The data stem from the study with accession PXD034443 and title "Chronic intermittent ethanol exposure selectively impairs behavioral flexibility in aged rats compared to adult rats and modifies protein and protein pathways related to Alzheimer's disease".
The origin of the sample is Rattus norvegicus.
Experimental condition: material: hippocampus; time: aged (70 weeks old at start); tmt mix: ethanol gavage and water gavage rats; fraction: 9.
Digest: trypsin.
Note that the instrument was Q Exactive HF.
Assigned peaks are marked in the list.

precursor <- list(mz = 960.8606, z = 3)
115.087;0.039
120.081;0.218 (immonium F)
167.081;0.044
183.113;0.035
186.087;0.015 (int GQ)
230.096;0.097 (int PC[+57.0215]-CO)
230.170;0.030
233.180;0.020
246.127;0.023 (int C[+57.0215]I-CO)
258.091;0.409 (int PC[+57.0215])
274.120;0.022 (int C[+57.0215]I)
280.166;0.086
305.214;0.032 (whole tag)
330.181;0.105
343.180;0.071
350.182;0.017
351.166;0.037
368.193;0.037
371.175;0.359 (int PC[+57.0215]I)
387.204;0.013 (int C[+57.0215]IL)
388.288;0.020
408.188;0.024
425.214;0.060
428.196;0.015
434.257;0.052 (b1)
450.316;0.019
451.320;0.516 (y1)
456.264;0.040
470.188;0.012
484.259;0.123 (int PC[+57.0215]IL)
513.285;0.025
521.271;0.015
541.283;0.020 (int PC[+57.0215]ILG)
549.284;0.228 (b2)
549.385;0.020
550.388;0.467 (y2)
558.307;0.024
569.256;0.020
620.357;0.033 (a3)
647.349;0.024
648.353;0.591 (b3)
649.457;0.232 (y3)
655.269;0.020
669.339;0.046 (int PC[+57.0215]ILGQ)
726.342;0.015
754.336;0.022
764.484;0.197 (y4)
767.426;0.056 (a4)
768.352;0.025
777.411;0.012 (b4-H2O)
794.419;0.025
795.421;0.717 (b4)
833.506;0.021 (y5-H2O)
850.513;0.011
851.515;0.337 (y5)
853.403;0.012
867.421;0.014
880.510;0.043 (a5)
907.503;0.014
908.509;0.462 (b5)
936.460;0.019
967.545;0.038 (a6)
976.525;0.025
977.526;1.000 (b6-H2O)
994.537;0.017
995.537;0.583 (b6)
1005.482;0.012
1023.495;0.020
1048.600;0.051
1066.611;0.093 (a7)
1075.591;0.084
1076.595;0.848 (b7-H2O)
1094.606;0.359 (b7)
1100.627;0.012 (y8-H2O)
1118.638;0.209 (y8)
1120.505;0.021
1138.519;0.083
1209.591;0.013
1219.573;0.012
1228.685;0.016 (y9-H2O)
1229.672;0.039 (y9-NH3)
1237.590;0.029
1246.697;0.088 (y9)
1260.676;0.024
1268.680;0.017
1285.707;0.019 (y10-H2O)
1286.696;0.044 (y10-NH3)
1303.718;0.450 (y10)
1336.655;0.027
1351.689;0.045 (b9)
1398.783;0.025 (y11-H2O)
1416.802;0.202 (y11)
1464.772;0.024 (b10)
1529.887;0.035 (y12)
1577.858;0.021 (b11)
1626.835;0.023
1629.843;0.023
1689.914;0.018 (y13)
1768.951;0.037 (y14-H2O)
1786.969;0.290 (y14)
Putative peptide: [+304.2071]-EDVFLSVPC[+57.0215]ILGQN[-17.0265]GISDVVK[+304.2071]
Confidence: 0.70
Observed mass: 2879.560 Da